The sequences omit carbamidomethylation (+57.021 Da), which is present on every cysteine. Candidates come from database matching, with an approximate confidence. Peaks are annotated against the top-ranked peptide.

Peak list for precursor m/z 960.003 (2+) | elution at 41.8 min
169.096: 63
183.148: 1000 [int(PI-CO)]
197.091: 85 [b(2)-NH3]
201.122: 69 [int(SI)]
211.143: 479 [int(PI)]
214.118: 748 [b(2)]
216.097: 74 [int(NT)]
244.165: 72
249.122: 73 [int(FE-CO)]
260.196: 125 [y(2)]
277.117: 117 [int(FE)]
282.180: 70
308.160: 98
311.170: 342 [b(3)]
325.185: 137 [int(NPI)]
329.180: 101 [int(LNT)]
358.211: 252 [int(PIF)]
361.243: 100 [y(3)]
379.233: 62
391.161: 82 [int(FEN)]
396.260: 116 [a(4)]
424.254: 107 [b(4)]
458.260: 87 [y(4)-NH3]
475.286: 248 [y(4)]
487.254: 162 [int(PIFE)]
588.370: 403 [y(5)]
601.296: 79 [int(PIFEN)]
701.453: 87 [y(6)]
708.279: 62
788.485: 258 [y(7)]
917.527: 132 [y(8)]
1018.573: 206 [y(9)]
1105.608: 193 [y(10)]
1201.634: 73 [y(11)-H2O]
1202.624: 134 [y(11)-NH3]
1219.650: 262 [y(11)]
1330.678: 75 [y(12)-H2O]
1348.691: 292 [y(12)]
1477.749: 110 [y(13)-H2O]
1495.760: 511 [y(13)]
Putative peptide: VNPIFENSTESILNTIK, 99%
Intensity explained: 94%
Bonds covered: 14 of 16
Protein's organism: Flavobacterium johnsoniae
Neutral mass: 1917.991 Da
Residues whose order the peaks leave open: V1-N2, I16-K17

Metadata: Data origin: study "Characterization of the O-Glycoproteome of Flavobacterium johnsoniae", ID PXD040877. The sample originates from Flavobacterium johnsoniae UW101. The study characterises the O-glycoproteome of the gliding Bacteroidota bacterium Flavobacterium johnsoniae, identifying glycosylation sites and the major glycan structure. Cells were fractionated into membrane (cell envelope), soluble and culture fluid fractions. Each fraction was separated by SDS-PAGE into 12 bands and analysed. Recorded for this sample: strain: UW101; material: soluble fraction; extract: SDS-PAGE gel bands, trypsin digest. Protein digestion was performed with trypsin. The mass spectrometer was Orbitrap Fusion Lumos.